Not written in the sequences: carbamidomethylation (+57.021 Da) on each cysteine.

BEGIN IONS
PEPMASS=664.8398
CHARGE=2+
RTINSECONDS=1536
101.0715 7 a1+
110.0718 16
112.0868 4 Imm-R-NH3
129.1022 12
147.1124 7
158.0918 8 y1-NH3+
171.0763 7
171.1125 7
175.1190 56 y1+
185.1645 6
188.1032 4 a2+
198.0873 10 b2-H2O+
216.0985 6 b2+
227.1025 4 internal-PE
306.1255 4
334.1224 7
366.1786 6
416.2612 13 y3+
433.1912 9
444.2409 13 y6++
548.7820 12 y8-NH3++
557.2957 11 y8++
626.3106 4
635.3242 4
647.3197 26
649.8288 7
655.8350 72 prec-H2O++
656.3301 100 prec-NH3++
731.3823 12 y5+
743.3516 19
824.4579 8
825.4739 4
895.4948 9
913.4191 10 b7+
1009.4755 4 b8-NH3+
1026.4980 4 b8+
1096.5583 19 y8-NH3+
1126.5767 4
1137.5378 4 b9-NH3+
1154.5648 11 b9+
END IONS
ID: QSPERWELQR
ID confidence: 99%
Not ruled out: none in contention
Mods: none | Mass error: +1.3 ppm | Matched intensity: 70% | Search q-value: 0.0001

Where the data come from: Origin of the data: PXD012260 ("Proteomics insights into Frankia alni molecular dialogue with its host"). This one is from Frankia alni ACN14a. Cleaved with trypsin. Acquisition instrument: Q Exactive.